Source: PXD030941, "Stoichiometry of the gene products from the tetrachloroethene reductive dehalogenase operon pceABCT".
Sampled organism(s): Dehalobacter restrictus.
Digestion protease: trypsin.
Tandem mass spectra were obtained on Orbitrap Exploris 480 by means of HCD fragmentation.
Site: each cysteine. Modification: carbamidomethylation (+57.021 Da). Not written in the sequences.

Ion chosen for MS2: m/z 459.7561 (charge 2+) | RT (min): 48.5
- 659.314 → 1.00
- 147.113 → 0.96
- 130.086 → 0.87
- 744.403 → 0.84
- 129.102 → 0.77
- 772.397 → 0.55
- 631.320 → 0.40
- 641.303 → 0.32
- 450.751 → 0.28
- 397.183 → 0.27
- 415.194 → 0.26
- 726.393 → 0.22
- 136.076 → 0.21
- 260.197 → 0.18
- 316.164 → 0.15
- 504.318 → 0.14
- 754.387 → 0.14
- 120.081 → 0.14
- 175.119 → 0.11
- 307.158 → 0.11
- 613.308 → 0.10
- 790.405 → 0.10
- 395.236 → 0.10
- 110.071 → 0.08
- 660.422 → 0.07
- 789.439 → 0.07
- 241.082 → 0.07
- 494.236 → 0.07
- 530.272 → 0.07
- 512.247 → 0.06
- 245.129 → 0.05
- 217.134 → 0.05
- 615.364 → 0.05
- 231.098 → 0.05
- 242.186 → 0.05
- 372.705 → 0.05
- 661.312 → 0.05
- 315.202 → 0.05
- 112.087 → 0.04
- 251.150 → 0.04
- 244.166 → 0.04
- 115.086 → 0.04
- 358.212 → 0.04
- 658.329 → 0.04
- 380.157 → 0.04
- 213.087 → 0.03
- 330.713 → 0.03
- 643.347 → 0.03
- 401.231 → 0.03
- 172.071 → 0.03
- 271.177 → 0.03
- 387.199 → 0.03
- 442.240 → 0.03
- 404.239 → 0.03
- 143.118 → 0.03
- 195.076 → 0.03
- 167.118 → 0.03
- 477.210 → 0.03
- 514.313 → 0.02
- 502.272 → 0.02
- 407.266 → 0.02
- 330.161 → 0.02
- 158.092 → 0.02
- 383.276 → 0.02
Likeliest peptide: EERPFLK (prob. 99%)
Formula: C42H67N11O12
Matched intensity: 81%
Measured neutral mass: 917.498 Da
Peptide ends: one end was not made by the enzyme
Order not shown by the fragments: none
Ion assignments:
  112.087 immonium R-NH3
  120.081 immonium F
  129.102 y1-H2O
  130.086 y1-NH3
  147.113 y1
  217.134 internal-PF-CO
  231.098 a2
  241.082 b2-H2O
  242.186 y2-H2O
  245.129 internal-PF
  260.197 y2
  330.161 b5++
  330.713 y5++
  358.212 internal-PFL
  387.199 a3
  395.236 y6++
  397.183 b3-H2O
  401.231 internal-RPF
  407.266 y3
  415.194 b3
  450.751 precursor-H2O++
  494.236 b4-H2O
  504.318 y4
  512.247 b4
  514.313 internal-RPFL
  530.272 internal-ERPF
  631.320 a5
  641.303 b5-H2O
  659.314 b5
  660.422 y5
  744.403 a6
  754.387 b6-H2O
  772.397 b6